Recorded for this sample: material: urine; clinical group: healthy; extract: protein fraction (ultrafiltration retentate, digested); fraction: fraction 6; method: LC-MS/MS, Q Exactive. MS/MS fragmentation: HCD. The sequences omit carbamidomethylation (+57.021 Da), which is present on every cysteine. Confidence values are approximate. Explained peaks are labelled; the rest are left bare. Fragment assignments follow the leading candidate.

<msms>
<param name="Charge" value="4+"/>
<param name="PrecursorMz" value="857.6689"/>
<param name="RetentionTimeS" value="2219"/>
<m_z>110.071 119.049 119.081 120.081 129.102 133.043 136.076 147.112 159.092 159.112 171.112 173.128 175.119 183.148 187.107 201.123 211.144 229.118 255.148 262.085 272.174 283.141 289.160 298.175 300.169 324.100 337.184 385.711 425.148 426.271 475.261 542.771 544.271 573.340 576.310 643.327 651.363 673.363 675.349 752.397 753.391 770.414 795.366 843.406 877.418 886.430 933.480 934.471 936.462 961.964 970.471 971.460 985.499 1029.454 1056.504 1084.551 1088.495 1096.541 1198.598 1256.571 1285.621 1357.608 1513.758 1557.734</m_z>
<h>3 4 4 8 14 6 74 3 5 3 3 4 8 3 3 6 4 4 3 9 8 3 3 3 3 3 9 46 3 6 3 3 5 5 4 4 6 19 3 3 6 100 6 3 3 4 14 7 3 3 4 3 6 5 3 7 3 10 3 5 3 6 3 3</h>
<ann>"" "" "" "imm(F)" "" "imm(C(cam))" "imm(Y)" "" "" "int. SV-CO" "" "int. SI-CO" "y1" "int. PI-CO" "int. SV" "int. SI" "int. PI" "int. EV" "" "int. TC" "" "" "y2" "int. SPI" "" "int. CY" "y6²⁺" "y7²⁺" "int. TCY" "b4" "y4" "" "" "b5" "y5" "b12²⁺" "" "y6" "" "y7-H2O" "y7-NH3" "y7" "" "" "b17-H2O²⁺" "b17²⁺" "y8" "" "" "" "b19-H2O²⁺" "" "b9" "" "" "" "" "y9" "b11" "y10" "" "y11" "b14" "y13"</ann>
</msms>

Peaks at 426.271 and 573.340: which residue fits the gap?
Between the peaks lies a gap of 147.069, matching phenylalanine (F), for which the residue mass is 147.068.

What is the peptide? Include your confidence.
KSPIFGPEEVNSVEGNSVSITCYYPPTSVNR
Certainty: 99%

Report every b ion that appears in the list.
b4, b5, b9, b11, b12, b14 and b17.